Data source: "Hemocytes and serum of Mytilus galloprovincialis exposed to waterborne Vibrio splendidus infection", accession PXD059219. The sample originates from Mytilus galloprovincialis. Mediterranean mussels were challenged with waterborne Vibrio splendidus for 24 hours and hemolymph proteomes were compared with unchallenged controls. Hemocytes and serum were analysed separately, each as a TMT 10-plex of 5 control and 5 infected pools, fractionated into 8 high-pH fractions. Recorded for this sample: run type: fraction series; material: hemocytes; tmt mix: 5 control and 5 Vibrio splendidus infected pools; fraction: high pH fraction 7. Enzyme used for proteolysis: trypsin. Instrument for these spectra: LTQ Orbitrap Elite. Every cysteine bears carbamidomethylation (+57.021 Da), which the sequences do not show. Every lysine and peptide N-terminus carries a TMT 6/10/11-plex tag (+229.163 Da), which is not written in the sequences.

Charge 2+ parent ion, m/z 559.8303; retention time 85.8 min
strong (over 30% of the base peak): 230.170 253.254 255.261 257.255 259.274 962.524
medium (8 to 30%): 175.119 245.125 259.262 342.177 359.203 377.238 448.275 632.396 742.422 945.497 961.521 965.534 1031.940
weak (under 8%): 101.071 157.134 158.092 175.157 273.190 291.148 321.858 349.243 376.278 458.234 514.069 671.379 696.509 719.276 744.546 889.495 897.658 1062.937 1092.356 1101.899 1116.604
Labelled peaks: 175.119: y1, 359.203: y3, 671.379: y6, 742.422: y7, 377.238: b1, 448.275: b2, 632.396: b4, 158.092: y1-NH3, 245.125: y2-NH3, 342.177: y3-NH3, 349.243: a1, 101.071: imm. Q, 230.170: cleaved tag
Candidate: FAIAQPSR (prob. 98%)
Theoretical neutral mass: 1117.6447 Da
Matched intensity: 29%
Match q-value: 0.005
Taxon: Mytilus galloprovincialis
Residues whose order the peaks leave open: I3-A4, P6-S7